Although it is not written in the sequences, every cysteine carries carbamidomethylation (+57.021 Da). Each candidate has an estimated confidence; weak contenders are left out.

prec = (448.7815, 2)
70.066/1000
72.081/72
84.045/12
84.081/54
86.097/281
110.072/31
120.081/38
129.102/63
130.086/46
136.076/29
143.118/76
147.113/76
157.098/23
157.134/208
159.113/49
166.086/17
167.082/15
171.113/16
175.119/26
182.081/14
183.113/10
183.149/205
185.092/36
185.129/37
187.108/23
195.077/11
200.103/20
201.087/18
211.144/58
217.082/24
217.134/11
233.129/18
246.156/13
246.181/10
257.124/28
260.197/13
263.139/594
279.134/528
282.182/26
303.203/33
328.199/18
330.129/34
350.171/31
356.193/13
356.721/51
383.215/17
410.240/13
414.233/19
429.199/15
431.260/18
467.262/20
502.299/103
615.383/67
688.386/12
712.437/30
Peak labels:
m/z 147.113: y(1)
m/z 246.181: y(2)
m/z 303.203: y(3)
m/z 431.260: y(4)
m/z 502.299: y(5)
m/z 615.383: y(6)
m/z 712.437: y(7)
m/z 356.721: y(7)²⁺
m/z 185.129: b(2)
m/z 282.182: b(3)
m/z 129.102: y(1)-H2O
m/z 130.086: y(1)-NH3
m/z 414.233: y(4)-NH3
m/z 157.134: a(2)
m/z 157.098: GV internal
m/z 183.149: LP-CO internal
m/z 200.103: AQ internal
m/z 211.144: LP internal
m/z 257.124: AQG internal
m/z 356.193: AQGV internal
m/z 410.240: PLAQ internal
m/z 467.262: PLAQG internal
m/z 70.066: Imm-P
m/z 72.081: Imm-V
m/z 84.045: Imm-Q-NH3
m/z 84.081: Imm-K-NH3
m/z 86.097: Imm-L/I
Sequence: ALPLAQGVK
Probability correct: 99%
Chemical formula: C41H73N11O11 | Monoisotopic mass: 895.5491 Da | Mass error: -0.7 ppm | Share of listed intensity explained: 60% | Neutral mass: 895.548 Da | Residues whose order the peaks leave open: A1-L2

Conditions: Biological source: Staphylococcus aureus. Experimental condition: strain: SA191REV (sequence type 239); material: cells; medium: LB. The protein sample was treated with trypsin for digestion. The instrument in this experiment was Q Exactive HF.